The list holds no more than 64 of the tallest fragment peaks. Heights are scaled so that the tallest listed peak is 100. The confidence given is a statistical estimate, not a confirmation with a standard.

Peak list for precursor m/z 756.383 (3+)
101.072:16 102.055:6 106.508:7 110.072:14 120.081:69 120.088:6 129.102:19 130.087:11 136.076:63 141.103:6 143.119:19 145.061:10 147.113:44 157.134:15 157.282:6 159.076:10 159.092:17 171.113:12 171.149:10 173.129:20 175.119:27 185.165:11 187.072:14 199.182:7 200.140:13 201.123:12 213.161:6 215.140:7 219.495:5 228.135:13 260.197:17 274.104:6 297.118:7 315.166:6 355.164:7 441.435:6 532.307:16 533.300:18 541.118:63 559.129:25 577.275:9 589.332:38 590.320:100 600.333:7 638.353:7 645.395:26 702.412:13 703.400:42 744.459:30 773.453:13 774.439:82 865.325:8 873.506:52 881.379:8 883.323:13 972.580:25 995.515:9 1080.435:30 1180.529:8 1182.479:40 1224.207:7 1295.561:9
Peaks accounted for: [(147.113, "y1"), (260.197, "y2"), (533.300, "y5"), (590.320, "y6"), (703.400, "y7"), (774.439, "y8"), (873.506, "y9"), (972.580, "y10"), (145.061, "b2"), (274.104, "b3"), (883.323, "b8"), (1182.479, "b11"), (1295.561, "b12"), (129.102, "y1-18"), (130.087, "y1-17"), (865.325, "b8-18"), (143.119, "internal-VA-28"), (159.076, "internal-GE-28"), (171.113, "internal-VA"), (185.165, "internal-LV-28"), (187.072, "internal-GE"), (213.161, "internal-LV"), (315.166, "internal-LGSG"), (102.055, "E immonium"), (136.076, "Y immonium")]
Ranking:
1. SGETEDTYIADLVVALGSGQ[+0.9840]IK | 90%
Mods: deamidation on Q20 | Elemental formula: C98H159N23O38 | Explained intensity: 52% | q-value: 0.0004 | Source protein: phosphopyruvate hydratase (Tb10.70.4740, Q38BV6) | Position in protein: 373-394 | Taxon: Trypanosoma brucei | Neutral mass: 2266.127 Da | Order taken from the database: S1-G2, T4-Y8, I9-D11, S18-Q20

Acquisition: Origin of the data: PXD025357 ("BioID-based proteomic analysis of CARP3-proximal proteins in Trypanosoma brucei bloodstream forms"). The sample comes from Trypanosoma brucei. The sample: material: cells; time: bloodstream form. Proteins were cut into peptides with trypsin. Mass spectrometer used: Q Exactive. The software merged each recognised isotope cluster into one peak at charge 1.